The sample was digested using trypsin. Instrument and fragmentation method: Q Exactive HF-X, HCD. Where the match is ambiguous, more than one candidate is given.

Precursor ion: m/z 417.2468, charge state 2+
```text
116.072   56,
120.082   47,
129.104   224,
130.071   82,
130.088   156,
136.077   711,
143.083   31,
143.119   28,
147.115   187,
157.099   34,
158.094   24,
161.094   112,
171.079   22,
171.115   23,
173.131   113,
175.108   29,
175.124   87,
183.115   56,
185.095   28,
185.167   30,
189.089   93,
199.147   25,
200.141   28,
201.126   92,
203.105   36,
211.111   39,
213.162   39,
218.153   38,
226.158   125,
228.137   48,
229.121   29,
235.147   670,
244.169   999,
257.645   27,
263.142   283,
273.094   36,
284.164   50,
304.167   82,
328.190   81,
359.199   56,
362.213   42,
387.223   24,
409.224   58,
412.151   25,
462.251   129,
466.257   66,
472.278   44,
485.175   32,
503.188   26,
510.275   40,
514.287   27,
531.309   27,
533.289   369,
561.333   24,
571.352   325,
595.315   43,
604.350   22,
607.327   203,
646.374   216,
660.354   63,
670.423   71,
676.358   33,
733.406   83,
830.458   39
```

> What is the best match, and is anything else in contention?
YVVLDPK (99%)

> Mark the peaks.
129.104: y1-H2O+, 130.088: y1-NH3+, 136.077: imm Y, 147.115: y1+, 185.167: int VL-CO, 199.147: int VV, 201.126: int LD-CO, 213.162: int VL, 226.158: y2-H2O+, 229.121: int LD, 235.147: a2+, 244.169: y2+, 263.142: b2+, 328.190: int VLD, 359.199: y3+, 362.213: b3+, 472.278: y4+, 571.352: y5+, 670.423: y6+

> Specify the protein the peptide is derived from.
D-alanine--D-alanine ligase (ddl, A0AB35G139, Leuconostoc gelidum), residues 153 to 159; it is shared, with other genes numbering 1.

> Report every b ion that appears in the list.
b2 and b3.

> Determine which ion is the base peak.
mz=244.169; ion=y2+; description=the last 2 residues (PK), charge 1+

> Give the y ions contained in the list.
y1, y2, y3, y4, y5 and y6.